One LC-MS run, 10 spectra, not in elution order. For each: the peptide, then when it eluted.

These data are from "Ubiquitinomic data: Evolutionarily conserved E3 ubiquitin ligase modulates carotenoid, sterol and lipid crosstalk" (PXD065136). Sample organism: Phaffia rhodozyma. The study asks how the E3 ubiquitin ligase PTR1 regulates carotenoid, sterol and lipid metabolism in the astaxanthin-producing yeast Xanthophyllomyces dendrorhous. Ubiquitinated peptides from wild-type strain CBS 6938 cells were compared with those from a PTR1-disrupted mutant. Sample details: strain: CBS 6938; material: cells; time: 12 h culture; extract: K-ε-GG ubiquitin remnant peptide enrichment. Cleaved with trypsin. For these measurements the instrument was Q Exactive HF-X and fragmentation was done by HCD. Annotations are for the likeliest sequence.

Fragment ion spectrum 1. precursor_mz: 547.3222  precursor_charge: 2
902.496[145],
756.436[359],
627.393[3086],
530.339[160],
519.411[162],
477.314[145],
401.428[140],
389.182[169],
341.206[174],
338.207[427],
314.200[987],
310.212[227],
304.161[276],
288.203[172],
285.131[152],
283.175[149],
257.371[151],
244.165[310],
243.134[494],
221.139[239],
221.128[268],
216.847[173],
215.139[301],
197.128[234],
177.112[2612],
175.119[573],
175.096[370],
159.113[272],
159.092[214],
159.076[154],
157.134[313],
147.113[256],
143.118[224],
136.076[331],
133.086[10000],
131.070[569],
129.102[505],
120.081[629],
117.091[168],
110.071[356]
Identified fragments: 175.12 y1, 288.20 y2, 530.34 y3, 627.39 y4, 314.20 y4(2+), 756.44 y5, 338.21 b3, 902.50 b7-17, 197.13 a2, 310.21 a3
Putative peptide: [Gln->pyro-Glu]-QLLEPK[GG]LR [0.99]
Recorded at 64.0 min

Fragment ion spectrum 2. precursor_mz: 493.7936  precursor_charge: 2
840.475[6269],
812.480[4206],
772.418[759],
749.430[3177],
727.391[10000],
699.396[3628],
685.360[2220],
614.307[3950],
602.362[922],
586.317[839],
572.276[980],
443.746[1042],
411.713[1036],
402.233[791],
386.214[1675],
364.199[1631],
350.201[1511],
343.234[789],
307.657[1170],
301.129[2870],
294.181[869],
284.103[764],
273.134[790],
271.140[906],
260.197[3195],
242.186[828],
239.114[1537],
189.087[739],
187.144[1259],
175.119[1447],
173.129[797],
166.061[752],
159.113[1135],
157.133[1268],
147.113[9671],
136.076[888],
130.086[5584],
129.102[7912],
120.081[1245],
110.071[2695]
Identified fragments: 147.11 y1, 260.20 y2, 386.21 b3, 614.31 b5, 307.66 b5(2+), 727.39 b6, 364.20 b6(2+), 840.48 b7, 129.10 y1-18, 130.09 y1-17, 242.19 y2-18, 699.40 a6, 812.48 a7
Putative peptide: TQRPMLLK [0.98]
Recorded at 27.6 min

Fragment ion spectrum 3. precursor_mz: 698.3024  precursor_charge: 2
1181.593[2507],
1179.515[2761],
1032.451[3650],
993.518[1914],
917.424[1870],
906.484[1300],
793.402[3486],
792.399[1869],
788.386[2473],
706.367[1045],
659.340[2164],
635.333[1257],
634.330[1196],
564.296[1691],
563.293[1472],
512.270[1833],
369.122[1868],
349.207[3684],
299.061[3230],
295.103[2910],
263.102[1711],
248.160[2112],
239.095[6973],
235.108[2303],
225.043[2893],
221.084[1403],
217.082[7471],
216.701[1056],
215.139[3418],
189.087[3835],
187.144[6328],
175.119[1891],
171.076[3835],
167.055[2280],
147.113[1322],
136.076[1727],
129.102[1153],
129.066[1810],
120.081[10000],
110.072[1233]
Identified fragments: 147.11 y1, 248.16 y2, 349.21 y3, 512.27 y4, 659.34 y5, 788.39 y6, 917.42 y7, 1032.45 y8, 1179.52 y9, 217.08 b2, 129.10 y1-18, 189.09 a2, 235.11 int. DF-28, 263.10 int. DF, 120.08 imm(F), 136.08 imm(Y)
Putative peptide: TDFDEEFYTTK [0.99]
Recorded at 66.9 min

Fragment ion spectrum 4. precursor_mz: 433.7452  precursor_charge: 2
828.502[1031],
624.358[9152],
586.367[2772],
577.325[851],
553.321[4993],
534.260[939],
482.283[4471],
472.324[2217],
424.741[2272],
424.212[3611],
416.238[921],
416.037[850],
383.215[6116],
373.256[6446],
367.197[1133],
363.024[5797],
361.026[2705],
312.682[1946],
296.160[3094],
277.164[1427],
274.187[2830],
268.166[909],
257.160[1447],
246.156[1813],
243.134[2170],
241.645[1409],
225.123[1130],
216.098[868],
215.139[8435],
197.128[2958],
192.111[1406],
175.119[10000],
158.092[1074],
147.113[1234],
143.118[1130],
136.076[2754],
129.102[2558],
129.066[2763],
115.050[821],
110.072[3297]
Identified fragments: 175.12 y1, 246.16 y2, 383.22 y3, 482.28 y4, 241.65 y4(2+), 553.32 y5, 277.16 y5(2+), 624.36 y6, 312.68 y6(2+), 243.13 b2, 158.09 y1-17, 225.12 b2-18, 296.16 b3-18, 367.20 b4-18, 215.14 a2, 424.74 p-18(2+), 110.07 imm(H)
Putative peptide: ELAAVHAR [0.99]
Recorded at 13.0 min

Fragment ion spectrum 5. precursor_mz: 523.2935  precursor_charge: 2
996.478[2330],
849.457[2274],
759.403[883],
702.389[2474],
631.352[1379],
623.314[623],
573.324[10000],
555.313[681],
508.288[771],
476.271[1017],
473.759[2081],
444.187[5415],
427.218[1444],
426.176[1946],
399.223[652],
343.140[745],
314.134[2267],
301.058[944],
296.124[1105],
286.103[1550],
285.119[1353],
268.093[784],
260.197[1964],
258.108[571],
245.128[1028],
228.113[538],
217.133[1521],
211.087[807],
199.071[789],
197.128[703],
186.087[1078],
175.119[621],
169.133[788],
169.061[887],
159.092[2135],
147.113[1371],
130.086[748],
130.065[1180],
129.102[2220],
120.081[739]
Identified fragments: 175.12 y1, 631.35 y6, 702.39 y7, 849.46 y8, 473.76 y9(2+), 197.13 b2, 169.13 a2, 120.08 imm(F)
Putative peptide: VPFASAQIGR [0.99]
Recorded at 51.7 min

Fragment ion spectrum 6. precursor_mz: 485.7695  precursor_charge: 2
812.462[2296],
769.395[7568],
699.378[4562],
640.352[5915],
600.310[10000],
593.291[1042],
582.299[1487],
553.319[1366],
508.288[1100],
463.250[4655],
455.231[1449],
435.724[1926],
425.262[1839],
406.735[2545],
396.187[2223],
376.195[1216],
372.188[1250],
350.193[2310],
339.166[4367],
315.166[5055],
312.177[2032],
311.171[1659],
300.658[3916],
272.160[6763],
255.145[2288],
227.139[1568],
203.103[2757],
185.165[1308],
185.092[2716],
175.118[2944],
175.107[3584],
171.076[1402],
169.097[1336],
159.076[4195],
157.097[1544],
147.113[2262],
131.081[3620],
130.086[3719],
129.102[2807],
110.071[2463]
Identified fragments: 147.11 y1, 463.25 y5, 600.31 y6, 300.66 y6(2+), 699.38 y7, 350.19 y7(2+), 812.46 y8, 406.74 y8(2+), 159.08 b2, 272.16 b3, 508.29 b5, 129.10 y1-18, 130.09 y1-17, 582.30 y6-18, 131.08 a2, 110.07 imm(H)
Putative peptide: SALVHGTSAK [0.99]
Probably co-isolated: TTESQLHR, charge 2, m/z 486.25; its peaks: 175.12 y1, 203.10 b2, 312.18 y2, 425.26 y3, 553.32 y4, 640.35 y5, 769.40 y6
Recorded at 8.4 min

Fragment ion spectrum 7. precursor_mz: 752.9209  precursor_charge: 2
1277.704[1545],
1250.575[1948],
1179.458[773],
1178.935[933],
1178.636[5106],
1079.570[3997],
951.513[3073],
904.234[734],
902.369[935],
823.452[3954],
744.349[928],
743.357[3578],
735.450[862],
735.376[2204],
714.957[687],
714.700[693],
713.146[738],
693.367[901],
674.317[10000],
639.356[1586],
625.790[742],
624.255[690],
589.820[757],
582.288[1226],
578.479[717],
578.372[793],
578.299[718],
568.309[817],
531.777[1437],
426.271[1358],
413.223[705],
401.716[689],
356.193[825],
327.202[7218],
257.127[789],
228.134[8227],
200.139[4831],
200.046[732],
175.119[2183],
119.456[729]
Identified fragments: 175.12 y1, 413.22 y3, 823.45 y6, 951.51 y7, 1079.57 y8, 1178.64 y9, 589.82 y9(2+), 1277.70 y10, 639.36 y10(2+), 228.13 b2, 327.20 b3, 426.27 b4, 531.78 y8-17(2+), 200.14 a2, 356.19 int. VQQ
Putative peptide: NIVVQQAPK[GG]THR [0.99]
Recorded at 18.6 min

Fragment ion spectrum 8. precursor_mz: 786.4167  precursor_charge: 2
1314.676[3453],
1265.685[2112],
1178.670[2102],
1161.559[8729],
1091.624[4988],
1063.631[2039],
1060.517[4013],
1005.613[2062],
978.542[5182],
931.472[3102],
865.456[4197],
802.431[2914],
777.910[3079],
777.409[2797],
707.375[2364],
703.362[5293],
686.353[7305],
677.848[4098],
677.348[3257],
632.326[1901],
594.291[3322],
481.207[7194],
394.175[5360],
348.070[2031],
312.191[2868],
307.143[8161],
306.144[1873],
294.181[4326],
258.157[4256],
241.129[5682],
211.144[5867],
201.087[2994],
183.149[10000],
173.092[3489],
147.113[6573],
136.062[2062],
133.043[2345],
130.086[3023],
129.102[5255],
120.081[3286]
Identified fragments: 147.11 y1, 307.14 y2, 394.18 y3, 481.21 y4, 594.29 y5, 707.38 y6, 1314.68 y11, 258.16 b2, 865.46 b7, 978.54 b8, 1091.62 b9, 1265.69 b11, 129.10 y1-18, 130.09 y1-17, 241.13 b2-17, 1063.63 a9, 777.41 p-18(2+), 777.91 p-17(2+), 120.08 imm(F), 133.04 imm(C(cam))
Putative peptide: TRPFYTVLLSSC[Carbamidomethyl]K [0.99]
Recorded at 82.4 min

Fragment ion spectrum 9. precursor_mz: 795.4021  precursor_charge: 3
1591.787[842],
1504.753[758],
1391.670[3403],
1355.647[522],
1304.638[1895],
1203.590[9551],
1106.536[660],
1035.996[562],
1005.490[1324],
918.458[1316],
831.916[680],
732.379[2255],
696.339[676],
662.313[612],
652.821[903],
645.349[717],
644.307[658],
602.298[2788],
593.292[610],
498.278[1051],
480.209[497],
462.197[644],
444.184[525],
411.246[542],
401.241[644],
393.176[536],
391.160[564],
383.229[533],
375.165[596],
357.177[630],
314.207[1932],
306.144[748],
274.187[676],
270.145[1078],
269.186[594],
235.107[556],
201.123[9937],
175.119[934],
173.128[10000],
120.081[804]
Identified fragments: 175.12 y1, 274.19 y2, 411.25 y3, 498.28 y4, 645.35 y5, 732.38 y6, 918.46 y7, 1005.49 y8, 1106.54 y9, 1203.59 y10, 602.30 y10(2+), 1304.64 y11, 652.82 y11(2+), 1391.67 y12, 696.34 y12(2+), 1504.75 y13, 1591.79 y14, 831.92 y15(2+), 1036.00 y19(2+), 201.12 b2, 314.21 b3, 401.24 b4, 593.29 y10-18(2+), 644.31 y11-17(2+), 383.23 b4-18, 173.13 a2, 235.11 int. SF, 306.14 int. SFA, 375.17 int. TSW, 393.18 int. SSFA, 462.20 int. TSWS, 120.08 imm(F)
Putative peptide: SLLSSSFASLSTPTSWSFSHVR [0.99]
Recorded at 88.1 min

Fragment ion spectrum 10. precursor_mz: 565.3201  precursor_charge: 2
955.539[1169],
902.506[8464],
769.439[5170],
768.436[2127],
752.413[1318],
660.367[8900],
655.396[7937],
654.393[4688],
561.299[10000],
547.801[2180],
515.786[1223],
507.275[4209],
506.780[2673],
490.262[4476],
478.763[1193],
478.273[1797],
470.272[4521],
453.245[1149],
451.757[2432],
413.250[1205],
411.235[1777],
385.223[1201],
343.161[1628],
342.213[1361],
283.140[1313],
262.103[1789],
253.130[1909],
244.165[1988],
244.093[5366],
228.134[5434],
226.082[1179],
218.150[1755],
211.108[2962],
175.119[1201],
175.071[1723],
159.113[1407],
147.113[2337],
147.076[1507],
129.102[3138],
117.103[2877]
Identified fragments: 147.11 y1, 218.15 y2, 490.26 y6, 561.30 y7, 660.37 y8, 902.51 y9, 451.76 y9(2+), 515.79 y10(2+), 228.13 b2, 470.27 b3, 129.10 y1-18, 506.78 y10-18(2+), 507.28 y10-17(2+), 211.11 b2-17, 453.25 b3-17, 342.21 int. K[GG]V, 413.25 int. K[GG]VA
Putative peptide: VQK[GG]VAGGSAAK [0.99]
Recorded at 7.0 min